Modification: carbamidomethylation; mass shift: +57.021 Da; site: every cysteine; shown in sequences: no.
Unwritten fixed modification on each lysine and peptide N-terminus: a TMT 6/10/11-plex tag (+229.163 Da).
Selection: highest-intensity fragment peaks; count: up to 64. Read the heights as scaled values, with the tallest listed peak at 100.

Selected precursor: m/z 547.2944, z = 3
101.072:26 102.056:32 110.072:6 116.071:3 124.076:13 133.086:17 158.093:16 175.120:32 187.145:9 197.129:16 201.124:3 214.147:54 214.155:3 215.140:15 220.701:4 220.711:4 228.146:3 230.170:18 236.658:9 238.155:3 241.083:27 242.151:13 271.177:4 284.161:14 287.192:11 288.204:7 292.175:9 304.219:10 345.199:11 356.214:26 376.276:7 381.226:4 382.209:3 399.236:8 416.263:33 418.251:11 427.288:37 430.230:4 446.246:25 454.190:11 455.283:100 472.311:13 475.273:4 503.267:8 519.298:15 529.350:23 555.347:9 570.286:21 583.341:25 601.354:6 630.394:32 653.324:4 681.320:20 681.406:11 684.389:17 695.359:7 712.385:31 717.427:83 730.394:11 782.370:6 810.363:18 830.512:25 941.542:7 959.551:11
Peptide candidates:
#1 GS[Phospho]VQELSTIQIR 99%
Theoretical neutral mass: 1638.8545 Da | Intensity explained: 63% | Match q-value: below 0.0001 | Source protein: A-type voltage-gated potassium channel KCND2 (Kcnd2, Q9Z0V2) | Protein positions: 551-562 | Species: Mus musculus | Observed mass: 1638.861 Da | Stretches of unproven order: V3-Q4
Fragment annotation: 101.072 -> immonium Q; 102.056 -> immonium E; 158.093 -> y1-NH3; 175.120 -> y1; 187.145 -> internal-TI-CO; 197.129 -> internal-TI-H2O; 201.124 -> internal-LS; 214.155 -> internal-IQ-CO; 215.140 -> internal-TI; 230.170 -> whole tag; 242.151 -> internal-IQ; 271.177 -> y2-NH3; 287.192 -> b1; 288.204 -> y2; 356.214 -> b2-H3PO4; 399.236 -> y3-NH3; 416.263 -> y3; 430.230 -> internal-STIQ; 454.190 -> b2; 455.283 -> b3-H3PO4; 529.350 -> y4; 583.341 -> b4-H3PO4; 630.394 -> y5; 653.324 -> a4; 681.320 -> b4; 712.385 -> b5-H3PO4; 717.427 -> y6; 782.370 -> a5; 810.363 -> b5; 830.512 -> y7; 941.542 -> y8-H2O; 959.551 -> y8

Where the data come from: The sample originates from Mus musculus. Sample details: method: TMT labelled, phosphopeptide enrichment, LC-MS/MS. Peptides were generated by digestion with trypsin. Ion dissociation was performed by HCD.